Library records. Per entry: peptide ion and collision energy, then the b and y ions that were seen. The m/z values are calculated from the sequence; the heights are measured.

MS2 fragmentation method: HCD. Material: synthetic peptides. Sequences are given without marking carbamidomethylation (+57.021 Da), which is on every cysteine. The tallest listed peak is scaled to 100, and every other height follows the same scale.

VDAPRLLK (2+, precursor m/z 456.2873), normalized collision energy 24
[147.113, 17] [y_1]
[215.103, 33] [b_2]
[349.240, 100] [y_6++]
[406.753, 17] [y_7++]
[626.435, 33] [y_5]
[697.472, 33] [y_6]
[765.462, 25] [b_7]
[812.499, 33] [y_7]

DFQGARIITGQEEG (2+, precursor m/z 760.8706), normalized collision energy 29
[205.082, 12] [y_2]
[263.103, 18] [b_2]
[334.124, 21] [y_3]
[391.161, 10] [b_3]
[448.183, 5] [b_4]
[451.248, 1] [b_8++]
[462.183, 3] [y_4]
[501.764, 3] [y_9++]
[519.205, 7] [y_5]
[530.283, 3] [b_10++]
[594.312, 8] [b_11++]
[620.252, 17] [y_6]
[658.833, 14] [b_12++]
[675.321, 20] [b_6]
[733.336, 3] [y_7]
[788.405, 22] [b_7]
[901.489, 100] [b_8]
[1002.537, 63] [b_9]
[1059.558, 22] [b_10]
[1073.559, 5] [y_10]
[1130.580, 25] [y_11]
[1187.617, 54] [b_11]
[1258.639, 4] [y_12]
[1316.659, 32] [b_12]

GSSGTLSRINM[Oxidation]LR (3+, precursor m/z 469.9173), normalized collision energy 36
[145.061, 70] [b_2]
[175.119, 91] [y_1]
[288.203, 18] [y_2]
[409.737, 3] [y_6++]
[435.238, 6] [y_3]
[453.253, 100] [y_7++]
[509.795, 61] [y_8++]
[549.281, 12] [y_4]
[560.319, 58] [y_9++]
[588.830, 94] [y_10++]
[632.346, 73] [y_11++]
[662.365, 15] [y_5]